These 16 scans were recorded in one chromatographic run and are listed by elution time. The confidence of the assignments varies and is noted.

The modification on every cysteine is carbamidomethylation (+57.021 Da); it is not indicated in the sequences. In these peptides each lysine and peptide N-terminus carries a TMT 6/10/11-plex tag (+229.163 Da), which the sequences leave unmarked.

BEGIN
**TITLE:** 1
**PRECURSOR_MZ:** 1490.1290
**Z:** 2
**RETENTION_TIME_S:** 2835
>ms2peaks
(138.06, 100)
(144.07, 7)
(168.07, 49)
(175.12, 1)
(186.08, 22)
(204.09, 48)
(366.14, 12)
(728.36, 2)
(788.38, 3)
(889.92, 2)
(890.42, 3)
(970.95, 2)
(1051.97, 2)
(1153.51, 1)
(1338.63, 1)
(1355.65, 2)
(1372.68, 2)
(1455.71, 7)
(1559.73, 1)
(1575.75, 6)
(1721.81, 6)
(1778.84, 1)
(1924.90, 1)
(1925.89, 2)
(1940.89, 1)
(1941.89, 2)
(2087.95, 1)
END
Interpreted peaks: no assignments
Proposed peptide: no reliable match

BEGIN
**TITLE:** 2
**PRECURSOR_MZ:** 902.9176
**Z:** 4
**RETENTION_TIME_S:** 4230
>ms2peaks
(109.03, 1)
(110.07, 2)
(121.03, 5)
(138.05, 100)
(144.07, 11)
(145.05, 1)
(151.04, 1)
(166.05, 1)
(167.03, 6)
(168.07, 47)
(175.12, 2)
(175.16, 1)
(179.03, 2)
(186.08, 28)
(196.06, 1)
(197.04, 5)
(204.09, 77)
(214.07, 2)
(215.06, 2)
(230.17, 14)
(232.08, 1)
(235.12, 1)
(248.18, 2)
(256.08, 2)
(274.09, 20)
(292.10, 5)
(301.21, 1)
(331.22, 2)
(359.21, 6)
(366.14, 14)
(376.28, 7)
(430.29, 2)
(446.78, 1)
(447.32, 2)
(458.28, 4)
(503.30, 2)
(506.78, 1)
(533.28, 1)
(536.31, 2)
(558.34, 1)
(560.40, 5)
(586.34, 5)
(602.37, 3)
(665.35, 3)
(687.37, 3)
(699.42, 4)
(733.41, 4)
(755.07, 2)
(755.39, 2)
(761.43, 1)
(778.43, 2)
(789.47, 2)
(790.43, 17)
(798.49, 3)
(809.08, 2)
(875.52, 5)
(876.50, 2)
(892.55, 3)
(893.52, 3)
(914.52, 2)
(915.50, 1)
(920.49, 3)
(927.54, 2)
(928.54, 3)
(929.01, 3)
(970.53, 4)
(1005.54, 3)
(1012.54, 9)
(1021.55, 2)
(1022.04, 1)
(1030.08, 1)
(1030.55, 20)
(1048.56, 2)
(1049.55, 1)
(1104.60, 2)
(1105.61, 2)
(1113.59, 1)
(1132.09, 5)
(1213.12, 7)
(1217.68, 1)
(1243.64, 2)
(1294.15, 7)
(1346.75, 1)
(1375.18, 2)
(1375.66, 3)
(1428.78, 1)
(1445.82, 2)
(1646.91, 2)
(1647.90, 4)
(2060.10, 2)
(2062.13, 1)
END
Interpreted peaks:
mz,ion
110.07,immonium H
138.05,HexNAc fragment oxonium
144.07,HexNAc fragment oxonium
168.07,HexNAc-2H2O oxonium
186.08,HexNAc-H2O oxonium
204.09,HexNAc oxonium
230.17,whole tag
235.12,internal PH
274.09,NeuAc-H2O oxonium
292.10,NeuAc oxonium
366.14,HexHexNAc oxonium
376.28,y1
506.78,y6²⁺
536.31,y2
558.34,b3
665.35,y3
687.37,Y1³⁺
755.07,Y2³⁺
778.43,y4
809.08,Y3³⁺
915.50,y5
929.01,Y0²⁺
1012.54,y6
1030.55,Y1²⁺
1113.59,y7
1132.09,Y2²⁺
1213.12,Y3²⁺
1294.15,Y4²⁺
2060.10,Y1
Proposed peptide: N(+1751.62)LTWTPHIECK
P(correct): 90%
Mods: an N-glycan of composition HexNAc4Hex4NeuAc1 on N1
Monoisotopic mass: 3607.6262 Da
Explained intensity: 70%

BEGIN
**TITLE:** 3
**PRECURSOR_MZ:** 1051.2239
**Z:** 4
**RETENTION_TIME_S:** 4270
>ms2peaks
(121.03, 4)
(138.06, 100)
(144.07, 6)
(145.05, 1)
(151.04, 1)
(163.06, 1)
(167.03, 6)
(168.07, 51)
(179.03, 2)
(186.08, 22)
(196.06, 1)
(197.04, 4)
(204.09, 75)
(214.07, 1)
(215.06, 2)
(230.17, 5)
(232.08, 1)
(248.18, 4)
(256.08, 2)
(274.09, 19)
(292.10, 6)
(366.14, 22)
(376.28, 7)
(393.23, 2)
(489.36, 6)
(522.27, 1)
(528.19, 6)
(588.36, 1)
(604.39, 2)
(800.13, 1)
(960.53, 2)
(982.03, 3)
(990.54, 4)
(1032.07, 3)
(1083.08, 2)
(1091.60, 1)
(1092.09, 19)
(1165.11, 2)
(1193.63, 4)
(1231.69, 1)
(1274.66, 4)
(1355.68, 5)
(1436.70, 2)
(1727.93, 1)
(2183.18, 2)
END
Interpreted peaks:
mz,ion
138.06,HexNAc fragment oxonium
144.07,HexNAc fragment oxonium
168.07,HexNAc-2H2O oxonium
186.08,HexNAc-H2O oxonium
204.09,HexNAc oxonium
230.17,whole tag
274.09,NeuAc-H2O oxonium
292.10,NeuAc oxonium
366.14,HexHexNAc oxonium
376.28,y1
393.23,b1
489.36,y2
522.27,b2
528.19,Hex2HexNAc oxonium
604.39,y3
960.53,y6
990.54,Y0²⁺
1092.09,Y1²⁺
1165.11,Y1+Fuc²⁺
1193.63,Y2²⁺
1231.69,y9
1274.66,Y3²⁺
1355.68,Y4²⁺
1436.70,Y5²⁺
2183.18,Y1
Proposed peptide: YEN(+2221.79)LSAINNQDIK
P(correct): 90%
Mods: an N-glycan of composition HexNAc4Hex6Fuc1NeuAc1 on N3
Monoisotopic mass: 4200.8607 Da
Explained intensity: 90%

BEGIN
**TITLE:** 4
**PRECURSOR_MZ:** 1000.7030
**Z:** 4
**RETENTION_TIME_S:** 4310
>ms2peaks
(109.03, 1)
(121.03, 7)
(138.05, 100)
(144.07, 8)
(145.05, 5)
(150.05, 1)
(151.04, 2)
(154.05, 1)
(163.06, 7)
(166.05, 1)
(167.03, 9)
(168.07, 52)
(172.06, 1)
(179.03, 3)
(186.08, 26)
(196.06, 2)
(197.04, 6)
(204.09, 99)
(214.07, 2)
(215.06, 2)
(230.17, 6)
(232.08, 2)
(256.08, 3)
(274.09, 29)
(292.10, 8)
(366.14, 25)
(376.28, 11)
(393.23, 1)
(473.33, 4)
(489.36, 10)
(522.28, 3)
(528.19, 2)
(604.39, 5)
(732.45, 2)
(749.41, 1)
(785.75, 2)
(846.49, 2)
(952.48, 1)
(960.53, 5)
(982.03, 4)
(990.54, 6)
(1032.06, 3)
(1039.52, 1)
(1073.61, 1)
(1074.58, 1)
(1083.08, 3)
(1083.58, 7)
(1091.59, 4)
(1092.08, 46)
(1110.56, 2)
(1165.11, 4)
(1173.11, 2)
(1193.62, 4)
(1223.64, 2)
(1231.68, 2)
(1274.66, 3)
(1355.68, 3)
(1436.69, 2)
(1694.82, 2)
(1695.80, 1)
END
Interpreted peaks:
mz,ion
138.05,HexNAc fragment oxonium
144.07,HexNAc fragment oxonium
168.07,HexNAc-2H2O oxonium
186.08,HexNAc-H2O oxonium
204.09,HexNAc oxonium
230.17,whole tag
274.09,NeuAc-H2O oxonium
292.10,NeuAc oxonium
366.14,HexHexNAc oxonium
376.28,y1
393.23,b1
489.36,y2
522.28,b2
528.19,Hex2HexNAc oxonium
604.39,y3
732.45,y4
749.41,b4
846.49,y5
960.53,y6
990.54,Y0²⁺
1073.61,y7
1092.08,Y1²⁺
1165.11,Y1+Fuc²⁺
1193.62,Y2²⁺
1231.68,y9
1274.66,Y3²⁺
1355.68,Y4²⁺
1436.69,Y5²⁺
Proposed peptide: YEN(+2018.71)LSAINNQDIK selected as M+1
P(correct): 90%
Mods: an N-glycan of composition HexNAc3Hex6Fuc1NeuAc1 on N3
Monoisotopic mass: 3997.7813 Da
Explained intensity: 83%

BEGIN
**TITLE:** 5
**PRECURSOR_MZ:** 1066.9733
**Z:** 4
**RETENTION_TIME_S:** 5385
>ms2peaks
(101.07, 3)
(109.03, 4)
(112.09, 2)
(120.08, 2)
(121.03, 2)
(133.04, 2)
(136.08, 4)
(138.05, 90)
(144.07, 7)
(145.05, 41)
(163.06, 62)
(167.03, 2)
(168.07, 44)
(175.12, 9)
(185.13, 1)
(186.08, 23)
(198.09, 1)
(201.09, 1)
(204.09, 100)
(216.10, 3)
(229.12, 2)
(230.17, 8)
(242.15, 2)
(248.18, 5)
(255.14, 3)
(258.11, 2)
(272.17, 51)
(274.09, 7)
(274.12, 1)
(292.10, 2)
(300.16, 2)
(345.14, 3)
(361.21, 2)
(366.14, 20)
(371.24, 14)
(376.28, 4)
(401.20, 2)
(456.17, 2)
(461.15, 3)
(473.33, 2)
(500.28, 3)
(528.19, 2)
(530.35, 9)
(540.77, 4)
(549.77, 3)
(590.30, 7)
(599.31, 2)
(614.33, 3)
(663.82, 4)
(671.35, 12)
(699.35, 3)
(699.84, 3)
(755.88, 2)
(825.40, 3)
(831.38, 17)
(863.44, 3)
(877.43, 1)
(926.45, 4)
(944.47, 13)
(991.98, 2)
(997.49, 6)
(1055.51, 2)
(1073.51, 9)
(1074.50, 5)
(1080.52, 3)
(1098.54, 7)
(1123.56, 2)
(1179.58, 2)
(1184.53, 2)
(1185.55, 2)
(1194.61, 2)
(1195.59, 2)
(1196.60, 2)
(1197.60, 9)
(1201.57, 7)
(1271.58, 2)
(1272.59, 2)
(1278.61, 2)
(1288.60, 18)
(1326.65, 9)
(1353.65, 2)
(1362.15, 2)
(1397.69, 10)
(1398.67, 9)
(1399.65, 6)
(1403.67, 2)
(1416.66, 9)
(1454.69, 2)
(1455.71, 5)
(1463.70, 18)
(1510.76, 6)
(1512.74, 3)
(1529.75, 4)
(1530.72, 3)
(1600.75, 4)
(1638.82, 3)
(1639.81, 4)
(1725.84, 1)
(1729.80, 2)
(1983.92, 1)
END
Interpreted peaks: no assignments
Proposed peptide: none found

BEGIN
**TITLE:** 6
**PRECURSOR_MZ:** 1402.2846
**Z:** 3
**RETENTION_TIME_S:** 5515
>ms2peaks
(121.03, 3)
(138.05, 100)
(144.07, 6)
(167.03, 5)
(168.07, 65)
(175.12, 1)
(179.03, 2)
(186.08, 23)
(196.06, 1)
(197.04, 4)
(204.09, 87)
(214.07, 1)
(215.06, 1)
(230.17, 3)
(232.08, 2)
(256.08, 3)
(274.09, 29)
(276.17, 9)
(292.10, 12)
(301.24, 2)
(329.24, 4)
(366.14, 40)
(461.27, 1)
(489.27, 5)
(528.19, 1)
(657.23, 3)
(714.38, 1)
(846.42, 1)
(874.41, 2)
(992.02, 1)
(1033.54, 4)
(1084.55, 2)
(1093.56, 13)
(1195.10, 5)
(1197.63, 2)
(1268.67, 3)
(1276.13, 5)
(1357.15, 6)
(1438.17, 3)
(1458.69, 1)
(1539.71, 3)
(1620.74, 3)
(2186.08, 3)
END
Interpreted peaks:
mz,ion
138.05,HexNAc fragment oxonium
144.07,HexNAc fragment oxonium
168.07,HexNAc-2H2O oxonium
175.12,y1
186.08,HexNAc-H2O oxonium
204.09,HexNAc oxonium
230.17,whole tag
274.09,NeuAc-H2O oxonium
276.17,y2
292.10,NeuAc oxonium
301.24,a1
329.24,b1
366.14,HexHexNAc oxonium
461.27,a2
489.27,b2
528.19,Hex2HexNAc oxonium
657.23,HexHexNAcNeuAc oxonium
714.38,b4
846.42,a5
874.41,b5
992.02,Y0²⁺
1084.55,b7
1093.56,Y1²⁺
1195.10,Y2²⁺
1197.63,b8
1268.67,b9
1276.13,Y3²⁺
1357.15,Y4²⁺
1438.17,Y5²⁺
Proposed peptide: VCPQCPLLAPLNDTR plus an N-glycan near 2222 Da; its composition is open
P(correct): 90%

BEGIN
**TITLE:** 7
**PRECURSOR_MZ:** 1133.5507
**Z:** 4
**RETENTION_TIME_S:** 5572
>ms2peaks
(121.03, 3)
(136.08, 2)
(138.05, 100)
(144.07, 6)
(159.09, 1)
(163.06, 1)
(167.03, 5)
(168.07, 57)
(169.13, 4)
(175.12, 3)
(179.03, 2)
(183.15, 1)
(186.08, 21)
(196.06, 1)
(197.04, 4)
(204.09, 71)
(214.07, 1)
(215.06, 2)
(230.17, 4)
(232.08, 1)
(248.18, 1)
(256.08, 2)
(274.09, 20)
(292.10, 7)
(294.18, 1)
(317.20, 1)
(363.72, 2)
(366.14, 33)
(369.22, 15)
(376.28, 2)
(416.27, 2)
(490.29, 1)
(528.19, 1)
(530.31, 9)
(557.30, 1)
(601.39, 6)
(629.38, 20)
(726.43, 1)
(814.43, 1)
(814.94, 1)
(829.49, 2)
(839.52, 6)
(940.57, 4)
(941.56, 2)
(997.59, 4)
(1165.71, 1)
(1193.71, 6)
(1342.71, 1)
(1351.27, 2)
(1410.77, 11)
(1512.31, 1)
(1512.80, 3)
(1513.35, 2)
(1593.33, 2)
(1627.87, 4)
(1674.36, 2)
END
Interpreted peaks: no assignments
Proposed peptide: no confident match

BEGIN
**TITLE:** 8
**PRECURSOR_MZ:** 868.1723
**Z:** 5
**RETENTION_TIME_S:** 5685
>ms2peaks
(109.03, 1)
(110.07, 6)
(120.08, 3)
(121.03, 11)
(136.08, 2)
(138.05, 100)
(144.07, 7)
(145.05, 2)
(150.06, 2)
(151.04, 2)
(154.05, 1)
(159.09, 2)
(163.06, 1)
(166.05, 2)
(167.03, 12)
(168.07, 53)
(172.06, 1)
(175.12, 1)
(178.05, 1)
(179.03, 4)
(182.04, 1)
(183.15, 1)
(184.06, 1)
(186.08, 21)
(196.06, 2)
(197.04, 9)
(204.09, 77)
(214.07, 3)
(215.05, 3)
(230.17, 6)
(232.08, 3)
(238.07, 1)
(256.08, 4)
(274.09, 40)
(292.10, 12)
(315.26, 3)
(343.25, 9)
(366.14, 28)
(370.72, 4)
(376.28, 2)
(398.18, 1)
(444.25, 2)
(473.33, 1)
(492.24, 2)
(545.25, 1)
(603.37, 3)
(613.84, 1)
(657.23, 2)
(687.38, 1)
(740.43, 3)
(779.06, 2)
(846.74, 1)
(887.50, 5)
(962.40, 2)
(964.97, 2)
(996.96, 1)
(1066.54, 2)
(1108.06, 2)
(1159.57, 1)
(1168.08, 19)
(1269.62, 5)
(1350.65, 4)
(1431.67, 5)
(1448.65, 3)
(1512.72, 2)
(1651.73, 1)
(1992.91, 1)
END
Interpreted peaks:
mz,ion
110.07,immonium H
120.08,immonium F
136.08,immonium Y
138.05,HexNAc fragment oxonium
144.07,HexNAc fragment oxonium
168.07,HexNAc-2H2O oxonium
175.12,y1
186.08,HexNAc-H2O oxonium
204.09,HexNAc oxonium
230.17,whole tag
274.09,NeuAc-H2O oxonium
292.10,NeuAc oxonium
315.26,a1
343.25,b1
366.14,HexHexNAc oxonium
370.72,b4²⁺
398.18,internal PYH
444.25,b5²⁺
545.25,internal PYHF
603.37,b3
613.84,b8²⁺
657.23,HexHexNAcNeuAc oxonium
687.38,b9²⁺
740.43,b4
846.74,Y2³⁺
887.50,b5
1066.54,Y0²⁺
1168.08,Y1²⁺
1269.62,Y2²⁺
1350.65,Y3²⁺
1431.67,Y4²⁺
Proposed peptide: IPYHFPIEFPEEDN(+2204.77)R
P(correct): 90%
Mods: an N-glycan of composition HexNAc4Hex5NeuAc2 on N14
Monoisotopic mass: 4335.8302 Da
Explained intensity: 82%

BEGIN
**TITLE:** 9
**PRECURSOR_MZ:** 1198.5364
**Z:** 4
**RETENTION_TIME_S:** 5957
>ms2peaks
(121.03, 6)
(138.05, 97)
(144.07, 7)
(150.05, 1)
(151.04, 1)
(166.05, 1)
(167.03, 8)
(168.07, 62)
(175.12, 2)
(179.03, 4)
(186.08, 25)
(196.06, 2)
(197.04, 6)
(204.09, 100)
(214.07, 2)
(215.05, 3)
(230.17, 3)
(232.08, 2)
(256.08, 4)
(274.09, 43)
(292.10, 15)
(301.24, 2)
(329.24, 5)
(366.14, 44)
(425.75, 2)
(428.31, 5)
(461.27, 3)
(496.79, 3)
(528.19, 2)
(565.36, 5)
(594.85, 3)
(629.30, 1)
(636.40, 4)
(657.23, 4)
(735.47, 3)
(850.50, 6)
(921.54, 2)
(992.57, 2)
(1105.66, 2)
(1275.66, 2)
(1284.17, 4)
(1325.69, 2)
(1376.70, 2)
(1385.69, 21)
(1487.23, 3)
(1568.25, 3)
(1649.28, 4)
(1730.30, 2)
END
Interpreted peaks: no assignments
Proposed peptide: none found

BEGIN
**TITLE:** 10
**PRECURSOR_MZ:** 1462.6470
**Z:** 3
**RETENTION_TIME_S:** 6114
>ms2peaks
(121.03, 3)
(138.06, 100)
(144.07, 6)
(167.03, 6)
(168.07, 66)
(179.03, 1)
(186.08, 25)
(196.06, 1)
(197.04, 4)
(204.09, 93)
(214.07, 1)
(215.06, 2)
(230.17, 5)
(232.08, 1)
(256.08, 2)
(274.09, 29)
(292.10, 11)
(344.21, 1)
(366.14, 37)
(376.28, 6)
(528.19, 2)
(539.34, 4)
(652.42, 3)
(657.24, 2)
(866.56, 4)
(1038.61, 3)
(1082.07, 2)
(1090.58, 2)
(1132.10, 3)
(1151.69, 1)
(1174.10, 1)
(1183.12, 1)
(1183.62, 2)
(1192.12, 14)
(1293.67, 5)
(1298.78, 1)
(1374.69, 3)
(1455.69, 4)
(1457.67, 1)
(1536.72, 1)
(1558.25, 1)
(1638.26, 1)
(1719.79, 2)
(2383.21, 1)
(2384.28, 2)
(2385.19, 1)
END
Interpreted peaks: no assignments
Proposed peptide: no confident match

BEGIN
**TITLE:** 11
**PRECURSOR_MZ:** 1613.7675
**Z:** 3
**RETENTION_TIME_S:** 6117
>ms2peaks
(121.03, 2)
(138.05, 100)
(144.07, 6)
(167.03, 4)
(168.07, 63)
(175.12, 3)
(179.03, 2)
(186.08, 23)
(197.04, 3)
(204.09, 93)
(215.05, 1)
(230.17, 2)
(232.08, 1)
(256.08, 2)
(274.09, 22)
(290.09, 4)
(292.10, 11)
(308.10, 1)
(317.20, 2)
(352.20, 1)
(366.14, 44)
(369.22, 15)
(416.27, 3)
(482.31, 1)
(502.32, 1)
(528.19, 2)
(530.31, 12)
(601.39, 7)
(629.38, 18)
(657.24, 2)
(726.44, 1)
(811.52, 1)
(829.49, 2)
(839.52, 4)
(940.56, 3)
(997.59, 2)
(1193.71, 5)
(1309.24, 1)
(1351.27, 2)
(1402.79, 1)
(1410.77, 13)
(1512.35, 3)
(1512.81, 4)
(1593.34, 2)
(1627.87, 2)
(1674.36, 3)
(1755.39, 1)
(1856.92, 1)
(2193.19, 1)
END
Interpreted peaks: no assignments
Proposed peptide: no confident match

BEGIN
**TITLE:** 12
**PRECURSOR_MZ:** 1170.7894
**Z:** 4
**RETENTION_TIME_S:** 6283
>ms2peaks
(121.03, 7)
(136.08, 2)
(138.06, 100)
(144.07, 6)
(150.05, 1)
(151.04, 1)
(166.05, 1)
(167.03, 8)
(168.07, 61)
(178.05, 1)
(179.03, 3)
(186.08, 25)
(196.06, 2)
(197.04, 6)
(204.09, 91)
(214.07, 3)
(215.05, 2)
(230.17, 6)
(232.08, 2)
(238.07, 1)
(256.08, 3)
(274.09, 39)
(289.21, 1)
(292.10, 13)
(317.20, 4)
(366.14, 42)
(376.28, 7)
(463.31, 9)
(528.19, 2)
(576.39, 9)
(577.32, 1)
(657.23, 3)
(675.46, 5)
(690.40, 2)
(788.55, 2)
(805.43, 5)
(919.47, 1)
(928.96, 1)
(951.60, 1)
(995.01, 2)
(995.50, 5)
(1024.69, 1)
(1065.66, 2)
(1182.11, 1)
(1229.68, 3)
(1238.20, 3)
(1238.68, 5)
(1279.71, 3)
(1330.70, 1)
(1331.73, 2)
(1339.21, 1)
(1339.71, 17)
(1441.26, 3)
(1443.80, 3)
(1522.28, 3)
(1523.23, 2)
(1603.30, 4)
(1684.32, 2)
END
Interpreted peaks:
mz,ion
136.08,immonium Y
138.06,HexNAc fragment oxonium
144.07,HexNAc fragment oxonium
168.07,HexNAc-2H2O oxonium
186.08,HexNAc-H2O oxonium
204.09,HexNAc oxonium
230.17,whole tag
274.09,NeuAc-H2O oxonium
289.21,a1
292.10,NeuAc oxonium
317.20,b1
366.14,HexHexNAc oxonium
376.28,y1
463.31,y2
528.19,Hex2HexNAc oxonium
576.39,y3
577.32,b3
657.23,HexHexNAcNeuAc oxonium
675.46,y4
690.40,b4
788.55,y5
805.43,b5
919.47,b6
951.60,y6
1065.66,y7
1339.71,Y1²⁺
1441.26,Y2²⁺
1443.80,y10
1522.28,Y3²⁺
1603.30,Y4²⁺
Proposed peptide: SPYIDN(+2204.77)ITNYNYLVLSK
P(correct): 90%
Mods: an N-glycan of composition HexNAc4Hex5NeuAc2 on N6
Monoisotopic mass: 4679.1187 Da
Explained intensity: 86%

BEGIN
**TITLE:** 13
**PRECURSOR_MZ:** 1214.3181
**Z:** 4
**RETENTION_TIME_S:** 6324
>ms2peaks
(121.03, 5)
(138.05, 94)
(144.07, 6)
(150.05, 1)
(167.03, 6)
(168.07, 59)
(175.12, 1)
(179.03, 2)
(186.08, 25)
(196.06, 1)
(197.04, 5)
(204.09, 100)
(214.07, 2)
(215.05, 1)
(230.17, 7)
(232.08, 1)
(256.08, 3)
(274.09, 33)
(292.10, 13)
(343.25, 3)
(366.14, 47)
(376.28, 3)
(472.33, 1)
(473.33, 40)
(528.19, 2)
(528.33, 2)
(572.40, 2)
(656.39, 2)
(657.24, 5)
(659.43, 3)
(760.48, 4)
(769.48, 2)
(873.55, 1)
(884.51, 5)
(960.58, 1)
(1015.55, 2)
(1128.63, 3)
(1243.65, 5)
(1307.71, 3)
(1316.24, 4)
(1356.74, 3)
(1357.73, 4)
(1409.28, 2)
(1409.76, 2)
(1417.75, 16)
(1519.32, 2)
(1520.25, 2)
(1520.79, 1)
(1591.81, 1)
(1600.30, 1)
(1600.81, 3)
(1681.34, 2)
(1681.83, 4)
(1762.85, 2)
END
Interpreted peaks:
mz,ion
138.05,HexNAc fragment oxonium
144.07,HexNAc fragment oxonium
168.07,HexNAc-2H2O oxonium
186.08,HexNAc-H2O oxonium
204.09,HexNAc oxonium
230.17,whole tag
366.14,HexHexNAc oxonium
376.28,y1
473.33,y2
528.19,Hex2HexNAc oxonium
528.33,b3
572.40,y3
656.39,b4
659.43,y4
760.48,y5
769.48,b5
873.55,y6
884.51,b6
960.58,y7
1015.55,b7
1128.63,b8
1243.65,b9
1316.24,Y0²⁺
1356.74,b10
1357.73,b10+i
1417.75,Y1²⁺
1519.32,Y2²⁺
1600.30,Y3²⁺
1600.81,Y3²⁺+i
1681.34,Y4²⁺
1681.83,Y4²⁺+i
Proposed peptide: GLQQLDMLDLSNNSLTSVPK with an N-glycan of about 2223 Da, composition not settled
P(correct): 90%

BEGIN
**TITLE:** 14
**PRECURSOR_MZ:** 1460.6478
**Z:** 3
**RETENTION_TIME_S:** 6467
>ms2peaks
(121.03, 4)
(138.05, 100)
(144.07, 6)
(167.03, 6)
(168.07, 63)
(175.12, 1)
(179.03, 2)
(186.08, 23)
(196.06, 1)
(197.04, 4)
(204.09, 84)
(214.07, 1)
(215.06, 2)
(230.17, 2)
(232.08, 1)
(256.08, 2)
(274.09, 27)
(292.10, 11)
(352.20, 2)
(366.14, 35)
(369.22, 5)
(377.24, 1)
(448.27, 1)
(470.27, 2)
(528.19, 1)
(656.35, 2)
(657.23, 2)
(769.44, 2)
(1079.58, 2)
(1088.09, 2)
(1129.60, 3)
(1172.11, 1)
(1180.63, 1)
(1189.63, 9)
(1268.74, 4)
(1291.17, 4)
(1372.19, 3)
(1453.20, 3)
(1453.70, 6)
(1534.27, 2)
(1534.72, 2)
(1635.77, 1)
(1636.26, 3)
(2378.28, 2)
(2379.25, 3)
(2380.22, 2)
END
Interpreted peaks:
mz,ion
138.05,HexNAc fragment oxonium
144.07,HexNAc fragment oxonium
168.07,HexNAc-2H2O oxonium
175.12,y1
186.08,HexNAc-H2O oxonium
204.09,HexNAc oxonium
230.17,whole tag
274.09,NeuAc-H2O oxonium
292.10,NeuAc oxonium
352.20,y3-NH3
366.14,HexHexNAc oxonium
369.22,y3
377.24,b1
448.27,b2
470.27,y4
528.19,Hex2HexNAc oxonium
656.35,y5
657.23,HexHexNAcNeuAc oxonium
769.44,y6
1088.09,Y0²⁺
1189.63,Y1²⁺
1268.74,y11
1291.17,Y2²⁺
1372.19,Y3²⁺
1453.20,Y4²⁺
1453.70,Y4²⁺+i
Proposed peptide: FAN(+2204.77)ETDSTVLVIWTPPR
P(correct): 90%
Mods: an N-glycan of composition HexNAc4Hex5NeuAc2 on N3
Monoisotopic mass: 4378.9299 Da
Explained intensity: 90%

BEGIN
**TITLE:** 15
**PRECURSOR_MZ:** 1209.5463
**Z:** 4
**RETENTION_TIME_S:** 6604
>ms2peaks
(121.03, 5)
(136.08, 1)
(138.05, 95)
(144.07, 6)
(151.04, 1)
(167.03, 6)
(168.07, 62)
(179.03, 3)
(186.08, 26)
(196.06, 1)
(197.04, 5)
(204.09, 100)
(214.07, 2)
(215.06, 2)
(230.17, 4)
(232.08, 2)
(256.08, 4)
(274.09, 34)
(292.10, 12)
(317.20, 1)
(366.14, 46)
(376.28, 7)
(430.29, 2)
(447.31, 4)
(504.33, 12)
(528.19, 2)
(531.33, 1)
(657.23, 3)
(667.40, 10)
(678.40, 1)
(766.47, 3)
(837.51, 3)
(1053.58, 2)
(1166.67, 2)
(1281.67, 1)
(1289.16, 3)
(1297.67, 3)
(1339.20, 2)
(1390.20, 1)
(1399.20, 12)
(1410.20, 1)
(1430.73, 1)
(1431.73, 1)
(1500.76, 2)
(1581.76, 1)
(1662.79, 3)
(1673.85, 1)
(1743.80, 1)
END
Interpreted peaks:
mz,ion
136.08,immonium Y
138.05,HexNAc fragment oxonium
144.07,HexNAc fragment oxonium
168.07,HexNAc-2H2O oxonium
186.08,HexNAc-H2O oxonium
204.09,HexNAc oxonium
230.17,whole tag
317.20,b1
366.14,HexHexNAc oxonium
376.28,y1
430.29,b2
447.31,y2
504.33,y3
528.19,Hex2HexNAc oxonium
531.33,b3
667.40,y4
678.40,b4
766.47,y5
837.51,y6
1053.58,y8
1166.67,y9
1297.67,Y0²⁺
1500.76,Y2²⁺
1662.79,Y4²⁺
1673.85,y13
Proposed peptide: SLTFNETYQDISEAVYGAK, glycosylated (about 2239 Da of glycan, composition uncertain), taking the precursor as the M+2 isotope peak
P(correct): 90%

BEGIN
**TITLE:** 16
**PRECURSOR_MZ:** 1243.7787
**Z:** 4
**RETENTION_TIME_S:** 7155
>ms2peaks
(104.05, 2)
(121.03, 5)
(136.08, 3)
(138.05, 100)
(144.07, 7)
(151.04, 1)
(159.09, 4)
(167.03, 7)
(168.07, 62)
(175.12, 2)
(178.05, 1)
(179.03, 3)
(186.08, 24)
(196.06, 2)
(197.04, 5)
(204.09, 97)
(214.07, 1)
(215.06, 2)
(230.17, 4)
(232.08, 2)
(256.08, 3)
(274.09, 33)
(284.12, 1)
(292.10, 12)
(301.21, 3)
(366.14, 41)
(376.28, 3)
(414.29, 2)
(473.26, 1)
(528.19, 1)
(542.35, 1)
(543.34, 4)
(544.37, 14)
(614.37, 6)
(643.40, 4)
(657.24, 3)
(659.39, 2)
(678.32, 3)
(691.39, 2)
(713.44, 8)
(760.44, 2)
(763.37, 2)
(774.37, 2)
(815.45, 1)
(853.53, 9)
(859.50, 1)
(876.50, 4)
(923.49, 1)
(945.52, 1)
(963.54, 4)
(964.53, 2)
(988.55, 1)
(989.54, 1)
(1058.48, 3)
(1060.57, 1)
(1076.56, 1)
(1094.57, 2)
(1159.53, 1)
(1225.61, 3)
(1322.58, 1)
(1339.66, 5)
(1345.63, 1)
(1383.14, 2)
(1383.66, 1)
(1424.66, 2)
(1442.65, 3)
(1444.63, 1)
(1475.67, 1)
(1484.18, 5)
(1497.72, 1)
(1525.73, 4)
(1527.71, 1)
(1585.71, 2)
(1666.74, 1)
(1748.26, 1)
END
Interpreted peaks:
mz,ion
104.05,immonium M
136.08,immonium Y
138.05,HexNAc fragment oxonium
144.07,HexNAc fragment oxonium
159.09,immonium W
168.07,HexNAc-2H2O oxonium
175.12,y1
186.08,HexNAc-H2O oxonium
204.09,HexNAc oxonium
230.17,whole tag
274.09,NeuAc-H2O oxonium
284.12,internal PGE
292.10,NeuAc oxonium
301.21,b1
366.14,HexHexNAc oxonium
414.29,b2
528.19,Hex2HexNAc oxonium
543.34,b3
614.37,b4
657.24,HexHexNAcNeuAc oxonium
713.44,b5
876.50,b6
945.52,b7-H2O
963.54,b7
1076.56,b8-H2O
1094.57,b8
1225.61,b9
1339.66,b10
1484.18,Y1²⁺
1525.73,b11
1666.74,Y3²⁺
Proposed peptide: ALEAVYSMMNWPGETPPADWNR plus an N-glycan near 2206 Da; its composition is open, taking the precursor as the M+2 isotope peak
P(correct): 90%

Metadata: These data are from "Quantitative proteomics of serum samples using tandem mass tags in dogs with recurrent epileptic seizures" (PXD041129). Species of origin: Canis lupus. Serum proteins reduced, alkylated, acetone precipitated, trypsin digested, TMT six-plex labeled, combined with internal standard pool; nanoLC C18 120 min gradient, Q Exactive Plus DDA Top8. The sample: material: serum. Protease used: trypsin.